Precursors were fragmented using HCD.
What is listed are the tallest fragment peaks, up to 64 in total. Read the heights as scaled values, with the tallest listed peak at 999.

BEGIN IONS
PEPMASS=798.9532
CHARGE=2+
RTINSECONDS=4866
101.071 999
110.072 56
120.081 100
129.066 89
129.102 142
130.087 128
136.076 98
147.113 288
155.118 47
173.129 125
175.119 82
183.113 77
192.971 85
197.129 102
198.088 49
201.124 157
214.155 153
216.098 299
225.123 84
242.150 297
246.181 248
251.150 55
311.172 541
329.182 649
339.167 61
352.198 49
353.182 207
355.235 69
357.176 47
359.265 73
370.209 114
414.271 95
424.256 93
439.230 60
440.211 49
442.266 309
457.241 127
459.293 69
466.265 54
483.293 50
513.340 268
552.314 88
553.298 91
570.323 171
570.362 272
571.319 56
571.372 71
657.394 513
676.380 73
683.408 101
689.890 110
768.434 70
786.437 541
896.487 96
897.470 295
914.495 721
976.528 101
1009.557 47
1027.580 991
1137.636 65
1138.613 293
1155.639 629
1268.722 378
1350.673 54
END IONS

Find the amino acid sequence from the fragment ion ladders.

Neutral precursor mass: 1595.892 Da, from m/z 798.9532 at charge 2+.

y ladder as read from the C-terminus, with water plus a proton (19.018) as the base:
y1 147.113: +128.095 = K
y2 246.181: +99.068 = V
y3 359.265: +113.084 = L/I
y5 513.340: +154.075 = perhaps G + P (order unknown)
y6 570.362: +57.022 = G
y7 657.394: +87.032 = S
y8 786.437: +129.043 = E
y9 914.495: +128.058 = Q
y10 1027.580: +113.085 = L/I
y11 1155.639: +128.059 = Q
y12 1268.722: +113.083 = L/I
Last y ion to MH+: 328.18 = an unassigned stretch

Stepping through the b ions from the N-terminus, beginning from a proton (1.007):
b2 201.124: +200.117 = perhaps L/I + S, or T + V (order unknown)
b3 329.182: +128.058 = Q
b4 442.266: +113.084 = L/I
b5 570.323: +128.057 = Q
b6 683.408: +113.085 = L/I

Putting the steps together: (200.117 Da)QLQLQESG(154.075 Da)LVK. This is not a full sequence. I and L are not distinguished.

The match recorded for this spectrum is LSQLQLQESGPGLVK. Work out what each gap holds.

LS accounts for the 200.117 gap (calc. 200.116).
PG accounts for the 154.075 gap (calc. 154.074).
Whole peptide: calculated 1595.888 Da, measured 1595.892.

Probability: 0.99
Peak labels: {"y1": 147.11, "y2": 246.18, "y3": 359.27, "y5": 513.34, "y6": 570.36, "y7": 657.39, "y8": 786.44, "y9": 914.50, "y10": 1027.58, "y11": 1155.64, "y12": 1268.72, "b2": 201.12, "b3": 329.18, "b4": 442.27, "b5": 570.32, "b6": 683.41, "y1-H2O": 129.10, "y1-NH3": 130.09, "y9-H2O": 896.49, "y9-NH3": 897.47, "y11-H2O": 1137.64, "y11-NH3": 1138.61, "y13-H2O++": 689.89, "b2-H2O": 183.11, "b3-H2O": 311.17, "b4-H2O": 424.26, "b5-H2O": 552.31, "b5-NH3": 553.30, "a2": 173.13, "a4": 414.27, "SQ-H2O internal": 198.09, "QL-CO internal": 214.16, "SQ internal": 216.10, "QL internal": 242.15, "LQL internal": 355.24, "QLQ internal": 370.21, "SQLQ internal": 457.24, "QLQL internal": 483.29, "immonium Q": 101.07}